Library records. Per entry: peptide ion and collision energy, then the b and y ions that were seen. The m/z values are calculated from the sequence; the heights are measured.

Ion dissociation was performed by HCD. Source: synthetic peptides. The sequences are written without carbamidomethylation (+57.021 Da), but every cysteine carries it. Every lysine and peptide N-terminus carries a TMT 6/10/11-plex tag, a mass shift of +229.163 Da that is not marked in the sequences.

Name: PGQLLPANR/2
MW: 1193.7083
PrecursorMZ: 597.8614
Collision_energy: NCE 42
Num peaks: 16
175.119 100 y1
229.130 12 y4^2
289.162 5 y2
327.223 1 b1
342.214 3 y6^2
360.199 3 y3
384.244 11 b2
457.252 38 y4
512.303 64 b3
570.336 10 y5
625.387 58 b4
683.420 8 y6
738.471 28 b5
811.478 3 y7
868.500 8 y8
906.561 2 b7

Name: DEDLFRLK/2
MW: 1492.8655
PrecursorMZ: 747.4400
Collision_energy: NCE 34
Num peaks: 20
345.197 33 b1
376.276 42 y1
396.768 3 y4^2
453.310 72 y5^2
474.240 17 b2
489.360 27 y2
503.264 15 b6^2
510.824 24 y6^2
559.806 3 b7^2
575.345 100 y7^2
589.267 81 b3
645.461 5 y3
702.351 13 b4
792.529 6 y4
849.419 7 b5
905.613 44 y5
1005.520 7 b6
1020.640 9 y6
1118.604 5 b7
1149.683 13 y7

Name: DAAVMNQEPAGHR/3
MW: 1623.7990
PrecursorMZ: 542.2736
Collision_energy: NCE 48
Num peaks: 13
175.119 29 y1
269.148 3 y5^2
312.178 4 y2
345.197 20 b1
369.199 9 y3
416.234 46 b2
440.236 12 y4
487.271 100 b3
537.289 37 y5
586.340 44 b4
666.332 2 y6
717.380 6 b5
831.423 2 b6

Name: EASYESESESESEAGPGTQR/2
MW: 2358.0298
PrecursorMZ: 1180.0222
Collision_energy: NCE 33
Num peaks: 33
175.119 34 y1
303.178 11 y2
359.213 100 b1
404.225 8 y3
430.250 77 b2
461.247 6 y4
517.282 63 b3
558.299 41 y5
615.321 55 y6
680.345 47 b4
686.358 91 y7
809.388 93 b5
815.401 15 y8
896.420 26 b6
902.433 59 y9
1025.463 52 b7
1031.475 14 y10
1112.495 16 b8
1118.507 51 y11
1241.537 35 b9
1247.550 12 y12
1328.569 8 b10
1334.582 37 y13
1457.612 17 b11
1463.625 8 y14
1544.644 6 b12
1550.656 24 y15
1673.686 13 b13
1679.699 11 y16
1744.724 8 b14
1801.745 7 b15
1842.762 5 y17
1929.794 4 y18

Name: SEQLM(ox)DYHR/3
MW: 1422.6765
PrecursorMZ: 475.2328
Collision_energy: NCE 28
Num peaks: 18
156.593 2 y2^2
175.119 19 y1
238.124 13 y3^2
295.638 7 y4^2
312.178 18 y2
317.202 3 b1
369.155 26 y5^2
425.697 23 y6^2
446.245 27 b2
574.303 100 b3
590.268 67 y4
625.290 5 b8^2
687.387 38 b4
737.304 35 y5
834.423 1 b5
850.388 5 y6
949.450 4 b6
1112.513 1 b7

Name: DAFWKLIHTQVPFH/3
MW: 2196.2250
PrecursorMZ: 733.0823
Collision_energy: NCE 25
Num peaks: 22
156.077 42 y1
303.145 4 y2
345.197 3 b1
400.198 60 y3
499.266 6 y4
553.824 4 b5^2
563.303 1 b3
610.366 5 b6^2
627.325 1 y5
666.908 14 b7^2
728.373 5 y6
735.437 13 b8^2
785.961 6 b9^2
849.990 30 b10^2
865.432 5 y7
891.506 2 y12^2
899.524 100 b11^2
927.025 2 y13^2
948.051 3 b12^2
978.516 7 y8
1021.585 42 b13^2
1332.808 2 b7

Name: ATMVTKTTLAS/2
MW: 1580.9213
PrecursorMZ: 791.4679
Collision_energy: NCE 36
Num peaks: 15
301.207 42 b1
402.255 31 b2
533.295 36 b3
545.838 32 b6^2
596.362 35 b7^2
632.364 39 b4
646.886 100 b8^2
703.428 86 b9^2
733.412 16 b5
738.947 70 b10^2
849.524 9 y6
950.572 23 y7
1049.640 9 y8
1180.681 7 y9
1281.729 12 y10

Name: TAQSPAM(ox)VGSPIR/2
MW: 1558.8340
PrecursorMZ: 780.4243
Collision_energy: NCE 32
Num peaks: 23
175.119 64 y1
288.203 3 y2
331.218 83 b1
385.256 32 y3
402.255 68 b2
472.288 7 y4
529.309 31 y5
530.314 93 b3
617.346 100 b4
628.378 21 y6
714.398 3 b5
775.413 5 y7
785.435 30 b6
846.450 2 y8
932.471 16 b7
943.503 36 y9
1030.535 24 y10
1031.539 19 b8
1088.561 8 b9
1158.594 17 y11
1175.593 25 b10
1229.631 25 y12
1385.730 10 b12

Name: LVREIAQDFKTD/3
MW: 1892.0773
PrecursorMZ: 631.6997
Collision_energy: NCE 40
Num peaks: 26
134.045 2 y1
235.092 11 y2
299.716 24 b3^2
343.254 32 b1
364.237 26 b4^2
420.779 9 b5^2
442.323 28 b2
456.297 11 b6^2
520.327 16 b7^2
577.840 100 b8^2
592.350 29 y3
598.424 4 b3
651.374 9 b9^2
727.466 4 b4
739.419 46 y4
775.922 4 y11^2
840.550 3 b5
854.446 19 y5
911.588 6 b6
982.504 8 y6
1039.646 4 b7
1053.541 8 y7
1154.673 17 b8
1166.625 2 y8
1295.668 1 y9
1301.741 4 b9

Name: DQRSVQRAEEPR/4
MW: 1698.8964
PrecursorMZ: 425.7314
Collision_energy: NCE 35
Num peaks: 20
175.119 7 y1
272.172 38 y2
315.182 2 b3^2
345.197 72 b1
358.698 2 b4^2
367.211 2 b7^3
379.201 1 y6^2
401.214 3 y3
408.232 3 b5^2
433.904 6 b9^3
443.230 5 y7^2
452.576 100 y11^3
472.262 3 b6^2
473.256 2 b2
476.918 9 b10^3
492.765 3 y8^2
509.269 1 b11^3
530.257 4 y4
536.281 10 y9^2
601.294 6 y5

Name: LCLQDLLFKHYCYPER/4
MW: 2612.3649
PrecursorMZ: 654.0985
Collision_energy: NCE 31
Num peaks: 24
175.119 25 y1
503.285 50 b2
510.257 25 y9^3
512.719 25 y7^2
547.952 12 y10^3
564.278 12 y4
576.341 25 b10^3
585.646 62 y11^3
616.369 38 b3
630.695 25 b11^3
684.039 12 b12^3
691.348 38 y8^2
724.308 50 y5
764.882 100 y9^2
795.478 50 b9^2
813.758 25 b15^3
821.424 75 y10^2
859.455 100 b5
877.966 25 y11^2
887.372 38 y6
935.480 50 y12^2
972.539 38 b6
1024.431 25 y7
1085.623 12 b7

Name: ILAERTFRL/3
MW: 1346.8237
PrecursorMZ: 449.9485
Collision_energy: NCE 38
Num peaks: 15
132.102 7 y1
268.663 2 y4^2
288.203 7 y2
343.254 97 b1
346.714 23 y5^2
406.763 23 b5^2
435.271 39 y3
446.754 32 y7^2
456.338 100 b2
503.296 31 y8^2
527.375 70 b3
530.821 23 b7^2
536.319 43 y4
656.418 27 b4
892.500 2 y7

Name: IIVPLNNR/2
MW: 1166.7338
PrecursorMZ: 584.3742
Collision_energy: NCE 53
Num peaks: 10
175.119 47 y1
289.162 10 y2
343.254 100 b1
403.205 4 y3
456.338 70 b2
516.289 2 y4
555.407 33 b3
613.342 9 y5
712.410 3 y6
825.494 2 y7